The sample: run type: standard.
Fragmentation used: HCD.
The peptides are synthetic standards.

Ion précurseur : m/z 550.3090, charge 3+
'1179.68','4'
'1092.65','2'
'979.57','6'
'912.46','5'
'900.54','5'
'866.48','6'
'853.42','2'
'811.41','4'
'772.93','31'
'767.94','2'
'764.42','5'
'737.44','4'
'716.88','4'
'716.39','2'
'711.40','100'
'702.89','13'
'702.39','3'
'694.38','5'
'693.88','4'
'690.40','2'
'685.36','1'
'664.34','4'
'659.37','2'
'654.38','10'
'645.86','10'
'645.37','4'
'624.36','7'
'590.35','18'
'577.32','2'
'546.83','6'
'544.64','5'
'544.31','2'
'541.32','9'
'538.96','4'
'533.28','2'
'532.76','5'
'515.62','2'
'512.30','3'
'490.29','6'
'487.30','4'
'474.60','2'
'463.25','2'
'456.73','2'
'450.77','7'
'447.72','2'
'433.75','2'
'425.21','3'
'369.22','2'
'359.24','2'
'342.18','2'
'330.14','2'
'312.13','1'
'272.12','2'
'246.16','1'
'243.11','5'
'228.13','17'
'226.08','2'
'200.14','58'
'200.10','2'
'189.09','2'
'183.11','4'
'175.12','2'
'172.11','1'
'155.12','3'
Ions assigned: 175.12 -> y1 | 246.16 -> y2 | 359.24 -> y3 | 487.30 -> y4 | 624.36 -> y5 | 737.44 -> y6 | 369.22 -> y6++ | 866.48 -> y7 | 433.75 -> y7++ | 979.57 -> y8 | 490.29 -> y8++ | 1092.65 -> y9 | 546.83 -> y9++ | 1179.68 -> y10 | 590.35 -> y10++ | 654.38 -> y11++ | 711.40 -> y12++ | 474.60 -> y12+++ | 767.94 -> y13++ | 512.30 -> y13+++ | 228.13 -> b2 | 342.18 -> b3 | 645.37 -> y11-H2O++ | 645.86 -> y11-NH3++ | 702.89 -> y12-NH3++ | 693.88 -> b12-NH3++ | 200.14 -> a2 | 544.31 -> precursor-H2O+++ | 544.64 -> precursor-NH3+++ | 243.11 -> internal NQ | 312.13 -> internal NQS-H2O | 330.14 -> internal NQS | 694.38 -> b12-NH3++ isotope
Putative IDs:
1. NINQSLLELHQLAR, 0.99
PTMs: none
Molecular formula: C71H121N23O22
Calculated mass: 1647.9057 Da
Error: -0.3 ppm
Explained intensity: 72%
Bonds covered: 13 of 13
Precursor neutral mass: 1647.905 Da
Residues the ladder does not order: none